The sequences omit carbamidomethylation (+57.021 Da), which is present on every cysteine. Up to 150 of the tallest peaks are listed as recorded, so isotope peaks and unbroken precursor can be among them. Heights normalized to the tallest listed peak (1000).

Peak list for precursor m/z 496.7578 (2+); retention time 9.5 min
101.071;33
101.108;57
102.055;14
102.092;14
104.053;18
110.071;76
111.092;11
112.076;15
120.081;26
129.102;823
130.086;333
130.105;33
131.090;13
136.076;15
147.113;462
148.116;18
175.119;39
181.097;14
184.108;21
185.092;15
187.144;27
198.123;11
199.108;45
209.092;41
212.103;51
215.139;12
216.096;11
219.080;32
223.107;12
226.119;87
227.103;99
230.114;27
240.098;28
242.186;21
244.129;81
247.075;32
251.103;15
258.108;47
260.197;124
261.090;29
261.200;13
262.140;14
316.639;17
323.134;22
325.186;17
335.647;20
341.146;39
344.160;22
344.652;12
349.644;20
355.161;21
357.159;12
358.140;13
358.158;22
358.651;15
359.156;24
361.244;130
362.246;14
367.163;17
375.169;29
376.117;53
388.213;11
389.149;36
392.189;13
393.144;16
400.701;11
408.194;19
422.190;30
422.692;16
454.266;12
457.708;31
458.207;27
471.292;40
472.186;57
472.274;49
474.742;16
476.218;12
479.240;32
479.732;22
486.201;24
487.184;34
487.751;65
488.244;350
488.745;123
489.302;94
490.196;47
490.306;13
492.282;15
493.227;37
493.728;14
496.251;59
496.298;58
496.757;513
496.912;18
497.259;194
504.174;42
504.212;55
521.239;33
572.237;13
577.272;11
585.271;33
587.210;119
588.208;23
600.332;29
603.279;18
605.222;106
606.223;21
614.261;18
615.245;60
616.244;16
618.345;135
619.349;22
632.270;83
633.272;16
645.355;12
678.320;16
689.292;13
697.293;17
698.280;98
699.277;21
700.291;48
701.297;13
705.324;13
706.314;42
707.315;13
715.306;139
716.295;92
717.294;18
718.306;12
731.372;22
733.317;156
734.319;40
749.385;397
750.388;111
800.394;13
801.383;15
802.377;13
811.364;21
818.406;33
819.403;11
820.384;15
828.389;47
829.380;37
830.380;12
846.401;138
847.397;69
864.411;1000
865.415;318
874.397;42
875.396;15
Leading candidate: KN(+0.98)MEQTIK - confident
Mods: deamidation on N2 | Molecular formula: C41H73N11O15S | Theoretical neutral mass: 991.5008 Da | Share of listed intensity explained: 80% | Bond coverage: 7 of 7 | Observed mass: 991.501 Da | Residues the ladder does not order: none
Annotated peaks: 101.071 Imm-Q, 101.108 a1, 102.055 Imm-E, 104.053 Imm-M, 129.102 y1-18, 130.086 y1-17, 130.105 y1-18 M+1, 131.090 y1-17 M+1, 147.113 y1, 148.116 y1 M+1, 187.144 internal TI-28, 212.103 internal QT-18, 215.139 internal TI, 219.080 internal N(+0.98)M-28, 226.119 b2-18, 227.103 b2-17, 230.114 internal QT, 240.098 internal EQ-18, 242.186 y2-18, 244.129 b2, 247.075 internal N(+0.98)M, 258.108 internal EQ, 260.197 y2, 261.090 internal ME, 261.200 y2 M+1, 316.639 b5^2+, 341.146 internal EQT-18, 357.159 b3-18, 358.140 b3-17, 358.158 b6-18^2+, 358.651 b6-17^2+, 359.156 internal EQT, 361.244 y3, 362.246 y3 M+1, 367.163 b6^2+, 375.169 b3, 376.117 internal N(+0.98)ME, 389.149 internal MEQ, 471.292 y4-18, 472.274 y4-17, 476.218 a4, 486.201 b4-18, 487.184 b4-17, 487.751 parent-18^2+, 488.244 parent-17^2+, 488.745 parent-17^2+ M+1, 489.302 y4, 490.196 internal MEQT, 490.306 y4 M+1, 496.757 parent^2+, 497.259 parent^2+ M+1, 504.174 internal N(+0.98)MEQ, 504.212 b4, 600.332 y5-18, 614.261 b5-18, 615.245 b5-17, 616.244 b5-17 M+1, 618.345 y5, 619.349 y5 M+1, 632.270 b5, 633.272 b5 M+1, 705.324 a6, 715.306 b6-18, 716.295 b6-17, 717.294 b6-17 M+1, 731.372 y6-18, 733.317 b6, 734.319 b6 M+1, 749.385 y6, 750.388 y6 M+1, 818.406 a7, 819.403 a7 M+1, 828.389 b7-18, 829.380 b7-17, 830.380 b7-17 M+1, 846.401 b7, 847.397 b7 M+1, 864.411 y7, 865.415 y7 M+1

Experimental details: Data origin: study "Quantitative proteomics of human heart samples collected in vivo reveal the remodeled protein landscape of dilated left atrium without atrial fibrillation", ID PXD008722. Sample: Homo sapiens. Sample details: material: right atrium biopsy; clinical group: mitral valve regurgitation; fraction: 7. Digest: trypsin. Acquisition: HCD on Q Exactive.